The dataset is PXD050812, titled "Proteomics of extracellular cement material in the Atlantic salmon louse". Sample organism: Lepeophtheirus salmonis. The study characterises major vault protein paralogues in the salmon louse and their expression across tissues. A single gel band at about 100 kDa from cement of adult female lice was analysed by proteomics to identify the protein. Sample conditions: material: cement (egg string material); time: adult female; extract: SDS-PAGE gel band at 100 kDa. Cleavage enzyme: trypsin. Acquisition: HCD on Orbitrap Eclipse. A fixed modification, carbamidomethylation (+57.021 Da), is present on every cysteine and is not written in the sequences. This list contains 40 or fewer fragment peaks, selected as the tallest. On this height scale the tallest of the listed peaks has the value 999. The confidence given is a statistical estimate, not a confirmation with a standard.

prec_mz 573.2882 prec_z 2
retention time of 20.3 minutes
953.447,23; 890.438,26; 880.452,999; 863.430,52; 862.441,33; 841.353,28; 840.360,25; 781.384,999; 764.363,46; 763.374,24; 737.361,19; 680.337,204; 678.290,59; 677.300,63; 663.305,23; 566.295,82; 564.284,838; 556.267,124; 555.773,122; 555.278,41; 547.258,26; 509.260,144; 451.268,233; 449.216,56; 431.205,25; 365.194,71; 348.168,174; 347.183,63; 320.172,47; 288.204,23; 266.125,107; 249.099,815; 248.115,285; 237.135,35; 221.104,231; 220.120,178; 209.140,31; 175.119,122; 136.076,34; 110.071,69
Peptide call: QHVTNDYLR, near certain
Modifications: none
Elemental formula: C49H76N16O16
Precursor error: -0.6 ppm
Share of listed intensity explained: 87%
Bonds covered: 8 of 8
Matched peaks:
953.447,23 = b8-H2O+; 890.438,26 = unassigned; 880.452,999 = y7+; 863.430,52 = y7-NH3+; 862.441,33 = y7-H2O+; 841.353,28 = b7-NH3+; 840.360,25 = b7-H2O+; 781.384,999 = y6+; 764.363,46 = y6-NH3+; 763.374,24 = y6-H2O+; 737.361,19 = unassigned; 680.337,204 = y5+; 678.290,59 = b6-NH3+; 677.300,63 = b6-H2O+; 663.305,23 = y5-NH3+; 566.295,82 = y4+; 564.284,838 = precursor-H2O++; 556.267,124 = unassigned; 555.773,122 = unassigned; 555.278,41 = unassigned; 547.258,26 = unassigned; 509.260,144 = y8++; 451.268,233 = y3+; 449.216,56 = b4-NH3+; 431.205,25 = unassigned; 365.194,71 = b3+; 348.168,174 = b3-NH3+; 347.183,63 = b3-H2O+; 320.172,47 = unassigned; 288.204,23 = y2+; 266.125,107 = b2+; 249.099,815 = b2-NH3+; 248.115,285 = b2-H2O+; 237.135,35 = int HV; 221.104,231 = unassigned; 220.120,178 = unassigned; 209.140,31 = int HV-CO; 175.119,122 = y1+; 136.076,34 = imm(Y); 110.071,69 = imm(H)